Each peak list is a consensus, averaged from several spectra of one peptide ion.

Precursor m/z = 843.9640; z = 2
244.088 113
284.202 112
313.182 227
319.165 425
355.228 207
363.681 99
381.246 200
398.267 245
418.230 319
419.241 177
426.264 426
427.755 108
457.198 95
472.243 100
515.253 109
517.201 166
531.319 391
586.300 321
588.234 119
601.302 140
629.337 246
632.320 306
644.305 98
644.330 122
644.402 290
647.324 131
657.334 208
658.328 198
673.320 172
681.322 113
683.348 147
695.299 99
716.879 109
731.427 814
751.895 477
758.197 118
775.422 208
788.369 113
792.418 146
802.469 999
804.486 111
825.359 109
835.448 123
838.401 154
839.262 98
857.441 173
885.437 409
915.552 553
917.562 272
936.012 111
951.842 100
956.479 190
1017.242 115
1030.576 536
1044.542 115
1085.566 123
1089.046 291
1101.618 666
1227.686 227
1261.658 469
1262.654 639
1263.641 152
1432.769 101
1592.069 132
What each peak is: {"y3": 319.165, "y4": 418.230, "y5": 531.319, "y6": 644.402, "y7": 731.427, "y8": 802.469, "y9": 915.552, "y10": 1030.576, "y11": 1101.618, "y12": 1261.658, "y15++": 751.895, "b4": 313.182, "b5": 426.264, "b6": 586.300, "b7": 657.334, "b9": 885.437, "b10": 956.479, "a5": 398.267, "a7": 629.337, "a9": 857.441, "precursor-NH3++": 835.448, "y4 iso1": 419.241, "y12 iso1": 1262.654, "y12 iso2": 1263.641}
Proposed peptide: LAAGLC[Carbamidomethyl]ADLASLIVSGR - almost certain, 99%
Theoretical neutral mass: 1685.9134 Da | Share of listed intensity explained: 62% | Cleavages seen: 12 of 16 | Order taken from the database: L1-A2, A3-G4, S15-R17

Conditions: The sample was obtained from Zea mays. The data were collected using CID fragmentation.